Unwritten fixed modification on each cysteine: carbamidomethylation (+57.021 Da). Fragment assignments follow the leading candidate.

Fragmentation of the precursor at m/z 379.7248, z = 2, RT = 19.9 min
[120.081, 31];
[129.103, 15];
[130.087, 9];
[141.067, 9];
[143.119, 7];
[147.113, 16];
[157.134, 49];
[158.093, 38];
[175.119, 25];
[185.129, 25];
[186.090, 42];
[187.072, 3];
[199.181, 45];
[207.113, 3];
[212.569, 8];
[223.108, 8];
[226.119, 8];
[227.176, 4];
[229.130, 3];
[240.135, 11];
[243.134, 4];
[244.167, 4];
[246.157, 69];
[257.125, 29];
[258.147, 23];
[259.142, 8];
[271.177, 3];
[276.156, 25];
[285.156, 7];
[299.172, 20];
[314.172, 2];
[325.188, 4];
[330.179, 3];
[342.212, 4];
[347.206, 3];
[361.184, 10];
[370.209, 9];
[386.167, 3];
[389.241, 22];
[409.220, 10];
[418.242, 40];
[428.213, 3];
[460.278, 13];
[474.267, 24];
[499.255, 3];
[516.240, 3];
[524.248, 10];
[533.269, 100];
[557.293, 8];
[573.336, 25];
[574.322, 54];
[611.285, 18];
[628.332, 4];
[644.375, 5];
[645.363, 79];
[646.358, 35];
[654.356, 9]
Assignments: 129.10 (y1-H2O) | 130.09 (y1-NH3) | 147.11 (y1) | 157.13 (a2) | 185.13 (b2) | 257.13 (internal-ANA) | 258.15 (y2-H2O) | 271.18 (a3) | 276.16 (y2) | 299.17 (b3) | 314.17 (internal-ALE) | 342.21 (a4) | 370.21 (b4) | 389.24 (y3) | 428.21 (internal-NALE) | 460.28 (y4) | 557.29 (y5-NH3) | 574.32 (y5) | 628.33 (y6-NH3) | 645.36 (y6)
Possible identities:
* LANALEK	99%
Modifications: none
Formula: C33H59N9O11
Monoisotopic mass: 757.4334 Da
Backbone bonds with an ion: 6 of 6
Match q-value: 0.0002
Source protein: Carbamoyl phosphate synthase large chain (carB, Q57C24)
Protein's organism: Brucella abortus
Order not fixed by the main ion series: none

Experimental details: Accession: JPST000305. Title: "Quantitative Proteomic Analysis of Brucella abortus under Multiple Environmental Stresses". Organism of origin: Brucella abortus. Brucella abortus was exposed for 3 h to seven single stresses (serum, nutrient starvation, acid/heat/salt/osmotic, peroxide/nitric oxide, oxygen deficiency, iron limitation, polymyxin B) and a combined multi-stress, then compared with a control grown in tryptic soy broth. Label-free proteomics quantified the proteome changes, with two biological and two technical replicates per condition. Cells were washed, sonicated in lysis buffer, then proteins were reduced, alkylated and trypsin-digested in solution. Nano-LC C18, 195 min gradient, Q Exactive HF, data-dependent top-15 HCD, label-free quantification with Proteome Discoverer/SEQUEST. Experimental condition: strain: 104-M; material: cells. Digestion: trypsin.